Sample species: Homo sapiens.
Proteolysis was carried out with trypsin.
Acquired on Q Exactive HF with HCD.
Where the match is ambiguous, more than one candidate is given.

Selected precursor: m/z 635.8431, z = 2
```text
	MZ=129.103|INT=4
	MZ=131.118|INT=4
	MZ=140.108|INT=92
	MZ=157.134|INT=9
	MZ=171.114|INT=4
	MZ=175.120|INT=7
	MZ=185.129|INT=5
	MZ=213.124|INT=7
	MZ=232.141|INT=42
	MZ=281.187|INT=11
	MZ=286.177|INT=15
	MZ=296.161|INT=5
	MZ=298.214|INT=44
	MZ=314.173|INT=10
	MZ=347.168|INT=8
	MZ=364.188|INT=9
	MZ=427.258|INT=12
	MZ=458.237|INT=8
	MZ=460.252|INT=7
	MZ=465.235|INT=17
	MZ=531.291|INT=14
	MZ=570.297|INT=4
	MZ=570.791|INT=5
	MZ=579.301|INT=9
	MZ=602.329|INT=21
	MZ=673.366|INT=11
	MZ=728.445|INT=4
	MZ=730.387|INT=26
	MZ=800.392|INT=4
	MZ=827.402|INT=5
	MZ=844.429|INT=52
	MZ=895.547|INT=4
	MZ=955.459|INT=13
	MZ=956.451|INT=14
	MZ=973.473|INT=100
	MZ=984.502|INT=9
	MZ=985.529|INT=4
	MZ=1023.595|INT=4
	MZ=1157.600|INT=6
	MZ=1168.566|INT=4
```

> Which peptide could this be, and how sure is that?
IK[+56.0262]ENGAAALDGR
Match confidence: probable, 90%

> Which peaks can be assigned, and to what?
  175.12 y(1)
  232.14 y(2)
  347.17 y(3)
  460.25 y(4)
  531.29 y(5)
  602.33 y(6)
  673.37 y(7)
  730.39 y(8)
  844.43 y(9)
  973.47 y(10)
  1157.60 y(11)
  579.30 y(11)++
  298.21 b(2)
  427.26 b(3)
  827.40 y(9)-NH3
  955.46 y(10)-H2O
  956.45 y(10)-NH3
  570.30 y(11)-H2O++
  570.79 y(11)-NH3++
  281.19 b(2)-NH3
  157.13 int. AL-CO
  185.13 int. AL
  286.18 int. K[+56.0262]E-CO
  296.16 int. K[+56.0262]E-H2O
  314.17 int. K[+56.0262]E

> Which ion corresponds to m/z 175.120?
m/z 175.120 represents y(1), namely the last residue (R), charge 1+.

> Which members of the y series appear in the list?
y1, y2, y3, y4, y5, y6, y7, y8, y9, y10 and y11.